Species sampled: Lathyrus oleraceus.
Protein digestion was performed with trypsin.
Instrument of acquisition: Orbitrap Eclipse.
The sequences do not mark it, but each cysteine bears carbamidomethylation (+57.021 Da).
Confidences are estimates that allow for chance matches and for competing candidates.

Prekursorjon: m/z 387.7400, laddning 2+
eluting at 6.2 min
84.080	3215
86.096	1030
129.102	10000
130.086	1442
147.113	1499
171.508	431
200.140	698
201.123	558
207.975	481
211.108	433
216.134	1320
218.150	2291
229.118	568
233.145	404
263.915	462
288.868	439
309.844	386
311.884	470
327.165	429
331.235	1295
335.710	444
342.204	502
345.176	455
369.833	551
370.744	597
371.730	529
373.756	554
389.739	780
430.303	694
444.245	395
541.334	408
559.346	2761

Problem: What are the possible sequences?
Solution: SKEVIAK
Confidence: 0.99

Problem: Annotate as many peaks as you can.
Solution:
  129.10 y1-H2O
  84.08 imm. K-NH3
  559.35 y5
  218.15 y2
  147.11 y1
  130.09 y1-NH3
  216.13 b2
  331.24 y3
  86.10 imm. L/I
  200.14 y2-H2O
  430.30 y4
  229.12 EV internal
  201.12 y2-NH3
  342.20 EVI internal
  345.18 b3
  335.71 y6-NH3++
  211.11 EV-H2O internal
  327.17 b3-H2O
  541.33 y5-H2O
  444.25 b4